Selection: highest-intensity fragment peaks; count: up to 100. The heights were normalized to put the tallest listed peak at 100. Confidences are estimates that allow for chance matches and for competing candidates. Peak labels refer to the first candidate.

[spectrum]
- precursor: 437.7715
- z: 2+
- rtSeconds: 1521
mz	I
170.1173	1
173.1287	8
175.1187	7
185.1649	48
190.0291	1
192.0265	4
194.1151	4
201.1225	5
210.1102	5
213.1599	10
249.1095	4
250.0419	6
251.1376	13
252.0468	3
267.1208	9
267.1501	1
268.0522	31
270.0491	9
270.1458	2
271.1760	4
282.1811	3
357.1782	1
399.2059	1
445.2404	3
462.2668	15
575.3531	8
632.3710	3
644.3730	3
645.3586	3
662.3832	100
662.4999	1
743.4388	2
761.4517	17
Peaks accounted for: 175.1187 y1 +R, 462.2668 y4 +SSI, 575.3531 y5 +I, 662.3832 y6 +S, 761.4517 y7 +V, 213.1599 b2 +IV, 271.1760 y2-NH3, 445.2404 y4-NH3, 644.3730 y6-H2O, 645.3586 y6-NH3, 743.4388 y7-H2O, 282.1811 b3-H2O, 185.1649 a2, 173.1287 int. SI-CO, 201.1225 int. SI
Putative peptide: IVSISSIR - high
Mods: none | Monoisotopic mass: 873.5284 Da | Mass error: +0.1 ppm | Bonds covered: 5 of 7 | Neutral mass: 873.528 Da | Residues the ladder does not order: S5-I7

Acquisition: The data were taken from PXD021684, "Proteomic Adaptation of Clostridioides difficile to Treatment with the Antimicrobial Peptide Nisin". Sample origin: Clostridioides difficile 630. Sample details: strain: 630Δerm; genotype: wild type; material: cells; medium: brain heart infusion; treatment: none (control, before nisin); time: 0 min; extract: membrane fraction; method: Q Exactive, top10 DDA. Digestion of the proteins employed trypsin. Dissociation method: HCD.